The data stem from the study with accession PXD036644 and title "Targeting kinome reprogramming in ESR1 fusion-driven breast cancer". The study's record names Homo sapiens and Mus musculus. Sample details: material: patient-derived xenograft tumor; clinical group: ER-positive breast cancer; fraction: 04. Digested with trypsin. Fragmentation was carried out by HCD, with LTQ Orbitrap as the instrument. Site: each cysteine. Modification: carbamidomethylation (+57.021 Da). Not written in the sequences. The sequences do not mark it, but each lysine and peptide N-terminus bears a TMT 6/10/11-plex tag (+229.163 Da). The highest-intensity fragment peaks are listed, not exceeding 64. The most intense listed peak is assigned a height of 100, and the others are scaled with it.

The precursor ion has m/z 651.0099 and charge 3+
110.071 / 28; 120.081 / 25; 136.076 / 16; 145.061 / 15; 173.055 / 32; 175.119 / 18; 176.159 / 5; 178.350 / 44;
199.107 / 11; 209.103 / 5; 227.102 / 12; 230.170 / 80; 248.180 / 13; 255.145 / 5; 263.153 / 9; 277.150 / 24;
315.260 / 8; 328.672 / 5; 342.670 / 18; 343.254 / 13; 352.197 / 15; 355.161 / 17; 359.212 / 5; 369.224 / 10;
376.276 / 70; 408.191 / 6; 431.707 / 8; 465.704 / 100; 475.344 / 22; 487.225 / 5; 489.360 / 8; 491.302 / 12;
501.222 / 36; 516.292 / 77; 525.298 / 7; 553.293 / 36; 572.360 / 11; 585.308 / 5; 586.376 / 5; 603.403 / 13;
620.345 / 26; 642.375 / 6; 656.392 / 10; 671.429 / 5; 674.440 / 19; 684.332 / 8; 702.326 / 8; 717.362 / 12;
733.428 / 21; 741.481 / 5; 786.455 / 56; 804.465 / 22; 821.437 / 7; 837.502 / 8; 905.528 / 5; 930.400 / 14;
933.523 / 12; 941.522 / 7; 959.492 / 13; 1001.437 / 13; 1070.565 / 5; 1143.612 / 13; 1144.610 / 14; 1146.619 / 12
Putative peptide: EGHMMDALYAQVK (confidence 99%)
Mods: only the fixed ones
Formula: C80[13C]8H141N19[15N]2O24S2
Error: -1.5 ppm
Bonds covered: 11 of 12
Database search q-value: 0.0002
Protein match: Partitioning defective 3 homolog (PARD3, Q8TEW0)
Location: 1119-1131
Residues the ladder does not order: G2-H3
Marked peaks: 110.071 = H immonium | 136.076 = Y immonium | 230.170 = intact tag | 277.150 = b3++ | 342.670 = b4++ | 359.212 = b1 | 376.276 = y1 | 408.191 = b5++ | 465.704 = b6++ | 475.344 = y2 | 501.222 = b7++ | 525.298 = a3 | 553.293 = b3 | 586.376 = y3-NH3 | 603.403 = y3 | 674.440 = y4 | 684.332 = b4 | 837.502 = y5 | 930.400 = b6 | 1001.437 = b7